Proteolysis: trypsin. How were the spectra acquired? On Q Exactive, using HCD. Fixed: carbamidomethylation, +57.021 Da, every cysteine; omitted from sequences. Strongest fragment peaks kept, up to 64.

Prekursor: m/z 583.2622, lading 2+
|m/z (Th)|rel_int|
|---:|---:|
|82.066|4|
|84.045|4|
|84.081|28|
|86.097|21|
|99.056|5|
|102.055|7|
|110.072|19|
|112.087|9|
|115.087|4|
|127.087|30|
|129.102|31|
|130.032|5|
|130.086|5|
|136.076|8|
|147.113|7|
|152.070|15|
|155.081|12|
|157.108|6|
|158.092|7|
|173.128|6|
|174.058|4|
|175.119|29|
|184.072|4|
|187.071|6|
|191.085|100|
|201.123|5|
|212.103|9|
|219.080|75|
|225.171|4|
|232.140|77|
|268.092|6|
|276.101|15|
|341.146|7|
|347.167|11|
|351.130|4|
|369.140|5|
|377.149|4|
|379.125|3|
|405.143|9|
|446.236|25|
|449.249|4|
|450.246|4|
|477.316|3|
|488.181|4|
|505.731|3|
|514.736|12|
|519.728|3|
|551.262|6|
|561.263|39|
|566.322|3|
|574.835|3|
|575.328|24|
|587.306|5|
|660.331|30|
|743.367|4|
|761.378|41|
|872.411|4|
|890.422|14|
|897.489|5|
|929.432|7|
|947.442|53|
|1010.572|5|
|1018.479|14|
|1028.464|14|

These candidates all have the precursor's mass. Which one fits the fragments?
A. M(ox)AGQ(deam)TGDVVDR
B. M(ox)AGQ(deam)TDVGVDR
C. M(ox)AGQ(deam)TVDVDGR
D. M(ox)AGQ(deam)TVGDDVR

Result: C, M(ox)AGQ(deam)TVDVDGR.

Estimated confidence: near certain, 99%
Annotation: immonium R-NH3 112.087, b(2)-CH4SO 155.081, y(1)-H2O 157.108, y(1)-NH3 158.092, int(TV-CO) 173.128, y(1) 175.119, int(GQ(deam)) 187.071, a(2) 191.085, int(TV) 201.123, b(3)-CH4SO 212.103, b(2) 219.080, y(2) 232.140, b(3) 276.101, b(4)-CH4SO 341.146, y(3) 347.167, a(4) 377.149, b(4) 405.143, y(4) 446.236, b(5)-H2O 488.181, p-CH4SO²⁺ 551.262, y(5) 561.263, y(6) 660.331, y(7)-H2O 743.367, y(7) 761.378, y(8)-H2O 872.411, y(8) 890.422, y(9)-H2O 929.432, y(9) 947.442, y(10) 1018.479